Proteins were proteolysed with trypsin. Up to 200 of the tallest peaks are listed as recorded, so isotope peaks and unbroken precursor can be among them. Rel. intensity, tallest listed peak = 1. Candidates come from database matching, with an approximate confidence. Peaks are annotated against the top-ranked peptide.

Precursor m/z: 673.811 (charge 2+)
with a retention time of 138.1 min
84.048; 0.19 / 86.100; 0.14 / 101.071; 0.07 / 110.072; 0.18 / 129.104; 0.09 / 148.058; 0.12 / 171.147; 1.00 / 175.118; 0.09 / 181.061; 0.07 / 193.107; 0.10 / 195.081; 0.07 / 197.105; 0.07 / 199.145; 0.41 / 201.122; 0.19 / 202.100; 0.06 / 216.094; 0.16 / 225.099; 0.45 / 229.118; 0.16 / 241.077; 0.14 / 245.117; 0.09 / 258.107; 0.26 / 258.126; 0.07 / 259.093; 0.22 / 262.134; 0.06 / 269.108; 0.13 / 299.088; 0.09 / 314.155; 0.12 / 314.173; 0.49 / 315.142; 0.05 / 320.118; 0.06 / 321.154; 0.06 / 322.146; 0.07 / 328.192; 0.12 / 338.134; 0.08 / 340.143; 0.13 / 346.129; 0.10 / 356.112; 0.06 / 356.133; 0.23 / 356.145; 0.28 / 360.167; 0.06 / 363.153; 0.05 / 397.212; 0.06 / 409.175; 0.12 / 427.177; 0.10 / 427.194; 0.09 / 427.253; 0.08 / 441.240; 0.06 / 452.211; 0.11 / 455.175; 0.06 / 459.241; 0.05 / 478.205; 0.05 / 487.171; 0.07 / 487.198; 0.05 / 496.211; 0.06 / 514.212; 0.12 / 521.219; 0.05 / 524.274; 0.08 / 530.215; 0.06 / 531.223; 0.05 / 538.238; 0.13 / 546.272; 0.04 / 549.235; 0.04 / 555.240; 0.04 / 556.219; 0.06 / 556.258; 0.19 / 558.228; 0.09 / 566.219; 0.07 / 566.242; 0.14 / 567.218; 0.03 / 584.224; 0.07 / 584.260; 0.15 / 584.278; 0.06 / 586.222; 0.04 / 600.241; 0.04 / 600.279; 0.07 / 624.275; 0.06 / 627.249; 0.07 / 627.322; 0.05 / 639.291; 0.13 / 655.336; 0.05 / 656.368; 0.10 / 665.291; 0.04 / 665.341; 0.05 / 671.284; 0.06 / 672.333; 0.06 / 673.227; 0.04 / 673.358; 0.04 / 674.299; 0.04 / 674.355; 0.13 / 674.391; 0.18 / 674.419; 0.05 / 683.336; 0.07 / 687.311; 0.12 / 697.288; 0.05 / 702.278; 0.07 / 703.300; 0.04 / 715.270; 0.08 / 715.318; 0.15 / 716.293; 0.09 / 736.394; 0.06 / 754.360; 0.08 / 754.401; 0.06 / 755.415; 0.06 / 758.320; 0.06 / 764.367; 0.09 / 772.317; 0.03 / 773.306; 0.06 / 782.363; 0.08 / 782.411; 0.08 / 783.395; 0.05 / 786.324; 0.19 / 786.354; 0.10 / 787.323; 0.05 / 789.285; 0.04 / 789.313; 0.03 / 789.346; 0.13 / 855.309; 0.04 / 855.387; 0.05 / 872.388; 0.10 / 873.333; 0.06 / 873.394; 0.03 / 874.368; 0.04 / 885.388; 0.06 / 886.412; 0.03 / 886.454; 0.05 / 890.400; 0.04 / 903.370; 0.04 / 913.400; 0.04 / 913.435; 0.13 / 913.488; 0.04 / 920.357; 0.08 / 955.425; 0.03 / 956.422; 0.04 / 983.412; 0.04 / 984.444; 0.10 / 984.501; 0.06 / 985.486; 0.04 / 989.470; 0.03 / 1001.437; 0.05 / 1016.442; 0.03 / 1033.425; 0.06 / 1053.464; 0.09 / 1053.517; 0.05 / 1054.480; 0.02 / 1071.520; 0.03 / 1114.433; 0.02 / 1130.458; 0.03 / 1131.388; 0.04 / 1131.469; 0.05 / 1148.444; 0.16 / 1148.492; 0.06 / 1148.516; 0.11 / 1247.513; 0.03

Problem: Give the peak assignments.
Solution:
immonium Q	101.07
immonium H	110.07
y1	148.06
a2	171.15
b2	199.15
y2-H2O	258.11
y2-NH3	259.09
b3	314.17
internal-AHM	340.14
y3-NH3	346.13
internal-M[Oxidation]AH	356.13
y3	363.15
internal-HMAS	427.18
b4	427.25
internal-M[Oxidation]AHM	487.17
b5-H2O	556.26
y10-NH3++	566.22
b11++	600.28
y11++	624.28
b6-H2O	627.32
prec-NH3++	665.29
y6	702.28
b7-H2O	764.37
y7	773.31
b7	782.36
b8	913.44
y8	920.36
b9	984.44
y9-NH3	1016.44
y9	1033.43
b10-H2O	1053.46
b10-H2O M+1	1054.48
b10	1071.52
y10-H2O	1130.46
y10-NH3	1131.47
y10	1148.49
y11	1247.51

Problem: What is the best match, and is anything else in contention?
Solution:
1. VVDLM[Oxidation]AHMASQE (0.90)
2. VVDLMAHM[Oxidation]ASQE (0.10)
Too few site-determining ions to place the modification firmly.

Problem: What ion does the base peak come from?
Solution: Assignment for m/z 171.147: a2, i.e. the first 2 residues (VV), charge 1+, minus CO.